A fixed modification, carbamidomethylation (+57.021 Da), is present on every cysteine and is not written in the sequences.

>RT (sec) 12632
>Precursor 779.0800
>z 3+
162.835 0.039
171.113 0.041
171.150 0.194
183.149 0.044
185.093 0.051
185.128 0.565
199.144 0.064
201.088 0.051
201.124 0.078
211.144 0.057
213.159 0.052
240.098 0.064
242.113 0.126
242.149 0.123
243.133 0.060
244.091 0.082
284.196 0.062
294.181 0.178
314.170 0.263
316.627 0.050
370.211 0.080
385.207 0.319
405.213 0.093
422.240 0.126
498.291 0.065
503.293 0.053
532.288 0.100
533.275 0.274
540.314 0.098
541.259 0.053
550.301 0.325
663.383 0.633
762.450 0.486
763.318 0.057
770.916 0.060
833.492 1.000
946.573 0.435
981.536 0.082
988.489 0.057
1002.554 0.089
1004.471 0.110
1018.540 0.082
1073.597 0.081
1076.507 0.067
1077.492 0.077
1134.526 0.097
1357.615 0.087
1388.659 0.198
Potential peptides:
1) AIEALKEFNEDGALAVLQQFK with an M+1 precursor	0.50
2) AIEALKEFN(deam)EDGALAVLQQFK	0.40
Species: Homo sapiens
Peak annotations for the leading candidate: 171.11 = internal AV, 185.13 = b2, 201.09 = internal EA, 213.16 = internal VL, 242.15 = internal LQ, 243.13 = internal IE, 244.09 = internal NE, 284.20 = internal LAV, 294.18 = y2, 314.17 = b3, 370.21 = internal LQQ, 385.21 = b4, 405.21 = y3-NH3, 422.24 = y3, 498.29 = b5, 532.29 = y4-H2O, 533.28 = y4-NH3, 550.30 = y4, 663.38 = y5, 762.45 = y6, 833.49 = y7, 946.57 = y8, 1388.66 = b13

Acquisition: Sample organism: Homo sapiens. Digestion enzyme: trypsin. Precursor fragmentation: HCD.